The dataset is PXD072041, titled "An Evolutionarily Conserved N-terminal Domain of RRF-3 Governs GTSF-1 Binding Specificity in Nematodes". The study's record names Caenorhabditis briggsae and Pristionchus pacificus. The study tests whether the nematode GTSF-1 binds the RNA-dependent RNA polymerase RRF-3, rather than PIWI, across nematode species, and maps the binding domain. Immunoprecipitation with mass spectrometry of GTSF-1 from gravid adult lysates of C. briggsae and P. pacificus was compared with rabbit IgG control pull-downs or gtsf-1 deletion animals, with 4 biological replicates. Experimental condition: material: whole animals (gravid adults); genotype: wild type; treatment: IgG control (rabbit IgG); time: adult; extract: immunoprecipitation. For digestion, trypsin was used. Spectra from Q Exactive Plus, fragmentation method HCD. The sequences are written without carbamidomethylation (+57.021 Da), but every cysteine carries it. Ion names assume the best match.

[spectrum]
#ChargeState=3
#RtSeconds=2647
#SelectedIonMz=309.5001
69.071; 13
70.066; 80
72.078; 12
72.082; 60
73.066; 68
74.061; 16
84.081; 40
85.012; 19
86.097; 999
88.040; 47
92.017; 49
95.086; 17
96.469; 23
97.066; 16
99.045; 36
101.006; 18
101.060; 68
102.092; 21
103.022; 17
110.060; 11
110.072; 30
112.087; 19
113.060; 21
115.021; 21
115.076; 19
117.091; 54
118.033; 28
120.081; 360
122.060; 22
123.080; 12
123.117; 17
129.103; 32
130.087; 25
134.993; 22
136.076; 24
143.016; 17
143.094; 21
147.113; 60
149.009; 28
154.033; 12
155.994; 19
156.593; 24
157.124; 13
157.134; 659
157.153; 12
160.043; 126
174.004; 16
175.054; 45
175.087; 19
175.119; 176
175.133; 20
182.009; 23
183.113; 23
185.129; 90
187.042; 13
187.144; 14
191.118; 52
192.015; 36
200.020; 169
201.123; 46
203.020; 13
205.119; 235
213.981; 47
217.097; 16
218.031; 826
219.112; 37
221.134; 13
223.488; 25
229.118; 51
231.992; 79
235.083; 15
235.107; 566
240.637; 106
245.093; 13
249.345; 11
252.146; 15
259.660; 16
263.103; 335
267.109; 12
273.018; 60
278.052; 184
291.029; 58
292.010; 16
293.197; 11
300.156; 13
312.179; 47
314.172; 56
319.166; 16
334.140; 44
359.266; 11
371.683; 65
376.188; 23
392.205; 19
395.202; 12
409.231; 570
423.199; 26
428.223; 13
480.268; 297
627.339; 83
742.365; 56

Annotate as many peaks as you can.
175.119 -> y(1) +R, 312.179 -> y(2) +H, 156.593 -> y(2)++, 409.231 -> y(3) +P, 205.119 -> y(3)++, 480.268 -> y(4) +A, 240.637 -> y(4)++, 627.339 -> y(5) +F, 314.172 -> y(5)++, 742.365 -> y(6) +D, 371.683 -> y(6)++, 428.223 -> y(7)++ +L, 185.129 -> b(2) +AL, 300.156 -> b(3) +D, 392.205 -> y(3)-NH3, 157.134 -> a(2), 191.118 -> int(FA-CO), 201.123 -> int(LD-CO), 219.112 -> int(FA), 229.118 -> int(LD), 235.107 -> int(DF-CO), 263.103 -> int(DF), 334.140 -> int(DFA), 376.188 -> int(LDF), 70.066 -> immonium P, 86.097 -> immonium L/I, 88.040 -> immonium D, 110.072 -> immonium H, 112.087 -> immonium R-NH3, 120.081 -> immonium F

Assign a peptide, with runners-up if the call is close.
ALDFAPHR (secure, 99%)

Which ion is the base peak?
At m/z 86.097: immonium L/I, corresponding to the immonium ion of leucine or isoleucine.

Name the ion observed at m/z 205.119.
m/z 205.119 is assigned as y(3)++, that is, the last 3 residues (PHR), charge 2+.

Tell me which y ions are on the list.
y1, y2, y3, y4, y5, y6 and y7.